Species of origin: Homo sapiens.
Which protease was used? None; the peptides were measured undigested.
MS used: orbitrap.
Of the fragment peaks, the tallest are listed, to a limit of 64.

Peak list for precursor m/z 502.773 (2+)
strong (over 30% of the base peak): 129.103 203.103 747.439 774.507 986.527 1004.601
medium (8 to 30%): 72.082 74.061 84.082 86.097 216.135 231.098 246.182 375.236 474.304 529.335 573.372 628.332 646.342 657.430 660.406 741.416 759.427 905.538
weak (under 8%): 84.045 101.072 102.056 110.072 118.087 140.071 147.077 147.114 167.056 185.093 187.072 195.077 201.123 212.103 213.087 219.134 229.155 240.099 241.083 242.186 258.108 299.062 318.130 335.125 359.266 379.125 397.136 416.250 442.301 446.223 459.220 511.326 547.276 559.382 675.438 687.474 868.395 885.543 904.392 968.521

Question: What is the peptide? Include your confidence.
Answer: QESSVVRTV
Certainty: 0.99

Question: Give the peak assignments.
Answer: 118.087 y1 | 219.134 y2 | 375.236 y3 | 474.304 y4 | 573.372 y5 | 660.406 y6 | 747.439 y7 | 258.108 b2 | 201.123 y2-H2O | 240.099 b2-H2O | 241.083 b2-NH3 | 101.072 a1 | 72.082 V immonium | 74.061 T immonium | 84.045 E-H2O immonium | 102.056 E immonium
Further peaks fit a co-eluting peptide: TESKTVIKV [z=2] - 231.098 b2 | 246.182 y2 | 318.130 b3 | 359.266 y3 | 446.223 b4 | 547.276 b5 | 559.382 y5 | 646.342 b6 | 687.474 y6 | 759.427 b7 | 774.507 y7